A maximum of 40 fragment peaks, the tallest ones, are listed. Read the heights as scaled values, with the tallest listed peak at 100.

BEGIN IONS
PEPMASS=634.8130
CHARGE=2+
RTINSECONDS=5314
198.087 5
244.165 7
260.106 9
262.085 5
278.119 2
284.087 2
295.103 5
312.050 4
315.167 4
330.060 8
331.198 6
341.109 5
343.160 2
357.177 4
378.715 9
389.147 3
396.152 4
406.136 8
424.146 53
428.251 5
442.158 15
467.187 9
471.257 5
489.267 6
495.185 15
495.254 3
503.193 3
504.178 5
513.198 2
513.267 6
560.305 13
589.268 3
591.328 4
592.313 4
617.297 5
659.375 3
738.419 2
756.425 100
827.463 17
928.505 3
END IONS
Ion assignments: 244.165 y2 +PK, 331.198 y3 +S, 489.267 y5 +SA, 560.305 y6 +A, 659.375 y7 +V, 756.425 y8 +P, 378.715 y8 2+, 827.463 y9 +A, 928.505 y10 +T, 284.087 b3 +(pyro)-QDG, 341.109 b4 +G, 442.158 b5 +T, 513.198 b6 +A, 471.257 y5-H2O, 738.419 y8-H2O, 513.267 y12-NH3 2+, 424.146 b5-H2O, 495.185 b6-H2O, 343.160 SASP internal
Peptide: (pyro)-QDGGTAPVASASPK 0.99
Modified residues: cyclisation to pyroglutamate on the N-terminus | Molecular formula: C53H85N15O21 | Calculated mass: 1267.6044 Da | Precursor error: +5.5 ppm | Matched intensity: 73% | Cleavages seen: 9 of 13 | Protein: RNA-binding protein 15 (RBM15, Q96T37) | Location: 770-783 | Stretches of unproven order: Q1-G3, S10-A11, P13-K14

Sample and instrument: Organism(s): Homo sapiens. The sample: run type: fraction series; material: cell lysate tryptic digest; method: 2D SCX-RP UHPLC-MS/MS, long gradients; fraction: SCX flow-through. Proteins were digested with trypsin. Ions fragmented via HCD.